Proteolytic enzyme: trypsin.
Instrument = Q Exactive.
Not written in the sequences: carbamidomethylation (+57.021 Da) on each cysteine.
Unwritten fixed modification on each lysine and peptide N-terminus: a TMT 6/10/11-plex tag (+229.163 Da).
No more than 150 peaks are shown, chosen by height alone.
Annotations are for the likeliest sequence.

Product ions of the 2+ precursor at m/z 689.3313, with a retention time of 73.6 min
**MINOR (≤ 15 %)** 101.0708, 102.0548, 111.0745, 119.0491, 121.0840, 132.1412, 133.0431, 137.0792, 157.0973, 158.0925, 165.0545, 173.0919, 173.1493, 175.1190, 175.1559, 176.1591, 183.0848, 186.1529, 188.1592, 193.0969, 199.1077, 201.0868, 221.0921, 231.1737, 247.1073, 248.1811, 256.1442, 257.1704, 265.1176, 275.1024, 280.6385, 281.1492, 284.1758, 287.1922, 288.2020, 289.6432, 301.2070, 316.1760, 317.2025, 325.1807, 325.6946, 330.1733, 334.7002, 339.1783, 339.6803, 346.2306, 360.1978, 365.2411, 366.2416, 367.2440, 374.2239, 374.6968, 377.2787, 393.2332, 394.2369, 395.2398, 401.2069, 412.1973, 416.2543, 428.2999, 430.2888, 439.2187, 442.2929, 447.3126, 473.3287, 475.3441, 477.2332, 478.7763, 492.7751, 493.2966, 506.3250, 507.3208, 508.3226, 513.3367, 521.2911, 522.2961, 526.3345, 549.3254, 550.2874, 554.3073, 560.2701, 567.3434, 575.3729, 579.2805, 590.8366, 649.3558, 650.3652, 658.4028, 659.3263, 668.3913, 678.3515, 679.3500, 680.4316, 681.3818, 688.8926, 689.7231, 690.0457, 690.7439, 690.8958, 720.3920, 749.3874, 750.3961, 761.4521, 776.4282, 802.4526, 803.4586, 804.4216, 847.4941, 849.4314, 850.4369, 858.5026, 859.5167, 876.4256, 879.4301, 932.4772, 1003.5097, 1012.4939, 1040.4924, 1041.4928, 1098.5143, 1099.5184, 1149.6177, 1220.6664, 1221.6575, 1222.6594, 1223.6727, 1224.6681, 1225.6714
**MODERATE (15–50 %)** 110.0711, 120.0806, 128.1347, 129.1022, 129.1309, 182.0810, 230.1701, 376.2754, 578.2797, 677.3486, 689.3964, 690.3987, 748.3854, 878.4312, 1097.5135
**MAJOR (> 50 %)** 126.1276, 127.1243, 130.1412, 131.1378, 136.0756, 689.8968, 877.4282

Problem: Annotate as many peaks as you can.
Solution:
y1 +Y	182.0810
y2 +V	281.1492
b1 +S	317.2025
b2 +C	477.2332
b3 +T	578.2797
b4 +V	677.3486
b5 +A	748.3854
b6 +E	877.4282
b7 +Y	1040.4924
b8 +G	1097.5135
b3-H2O	560.2701
a3	550.2874
a4	649.3558
a5	720.3920
a6	849.4314
a7	1012.4939
internal GV-CO	129.1022
internal GV	157.0973
internal AE-CO	173.0919
internal YG-CO	193.0969
internal AE	201.0868
internal YG	221.0921
E immonium	102.0548
C(cam) immonium	133.0431
Y immonium	136.0756
tag ion	230.1701
tag reporter	126.1276
tag reporter	127.1243
tag reporter	128.1347
tag reporter	129.1309
tag reporter	130.1412
tag reporter	131.1378
tag reporter+i	132.1412
Y immonium+i	137.0792
y1+i	183.0848
tag ion+i	231.1737
b3+i	579.2805
a4+i	650.3652
b4+i	678.3515
b4+2i	679.3500
b5+i	749.3874
b5+2i	750.3961
a6+i	850.4369
b6+i	878.4312
b6+2i	879.4301
b7+i	1041.4928
b8+i	1098.5143
b8+2i	1099.5184

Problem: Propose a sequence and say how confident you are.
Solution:
- SCTVAEYGVY - 0.99

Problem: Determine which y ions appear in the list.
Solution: y1 and y2.

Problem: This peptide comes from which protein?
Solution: Haptoglobin (HP, P19006), residues 303 to 312; number of other genes with the same peptide: 2.

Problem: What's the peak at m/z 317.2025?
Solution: For m/z 317.2025, the assignment is b1: the first residue (S), charge 1+.

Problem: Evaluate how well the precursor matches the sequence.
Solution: Referenced to the computed m/z of 689.3315, the error is -0.3 ppm.